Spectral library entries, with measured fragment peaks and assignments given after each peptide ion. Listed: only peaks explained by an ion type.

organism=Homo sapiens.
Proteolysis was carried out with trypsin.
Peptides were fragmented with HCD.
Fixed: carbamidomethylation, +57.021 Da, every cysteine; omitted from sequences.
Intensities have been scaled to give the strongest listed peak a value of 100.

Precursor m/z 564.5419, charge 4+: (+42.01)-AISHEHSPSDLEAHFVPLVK
110.072 : 95 (Imm-H) | 114.055 : 10 (b1) | 120.081 : 51 (Imm-F) | 129.103 : 52 (y1-H2O)
130.087 : 54 (y1-NH3) | 147.113 : 58 (y1) | 173.129 : 6 (int(IS-CO)) | 181.108 : 9 (int(AH-CO))
183.149 : 31 (int(PL-CO)) | 197.104 : 5 (int(SH-CO)) | 197.129 : 13 (int(VP)) | 201.124 : 11 (int(IS))
209.104 : 17 (int(AH)) | 211.144 : 43 (int(PL)) | 225.099 : 45 (int(SH)) | 227.139 : 16 (b2)
228.171 : 6 (y2-H2O) | 246.182 : 42 (y2) | 249.098 : 13 (int(HE-H2O)) | 267.108 : 27 (int(HE))
300.118 : 22 (int(PSD)) | 310.211 : 28 (int(VPL)) | 314.169 : 8 (b3) | 336.130 : 14 (int(SHE-H2O))
354.141 : 33 (int(SHE)) | 356.171 : 11 (int(AHF)) | 359.169 : 35 (b6(2+)) | 402.682 : 9 (b7(2+))
420.261 : 24 (y7(2+)) | 433.222 : 5 (b4-H2O) | 451.230 : 18 (b4) | 455.778 : 12 (y8(2+))
456.321 : 100 (y4) | 484.599 : 10 (y13(3+)) | 484.936 : 11 (y13(3+) 13C) | 491.202 : 13 (int(SHEH))
543.240 : 15 (b10-H2O(2+)) | 552.245 : 27 (b10(2+)) | 555.386 : 21 (y5) | 567.597 : 9 (b15(3+))
576.845 : 9 (y10(2+)) | 577.342 : 12 (y10(2+) 13C) | 580.274 : 45 (b5) | 613.283 : 9 (int(PSDLEA))
634.354 : 9 (y11(2+)) | 664.293 : 10 (b12-H2O(2+)) | 664.795 : 11 (b12-H2O(2+) 13C) | 673.306 : 13 (b12(2+))
677.873 : 20 (y12(2+)) | 699.818 : 12 (b13-H2O(2+)) | 702.457 : 46 (y6) | 717.323 : 20 (b6)
726.408 : 19 (y13(2+)) | 769.910 : 6 (y14(2+)) | 777.355 : 13 (b14(2+)) | 777.854 : 15 (b14(2+) 13C)
786.352 : 10 (b7-H2O) | 804.360 : 10 (b7) | 839.521 : 17 (y7) | 900.430 : 19 (b16(2+))
910.548 : 16 (y8) | 996.470 : 24 (b18-H2O(2+)) | 1103.484 : 6 (b10) | 1416.635 : 5 (b13)
Assignment confidence: secure, 99%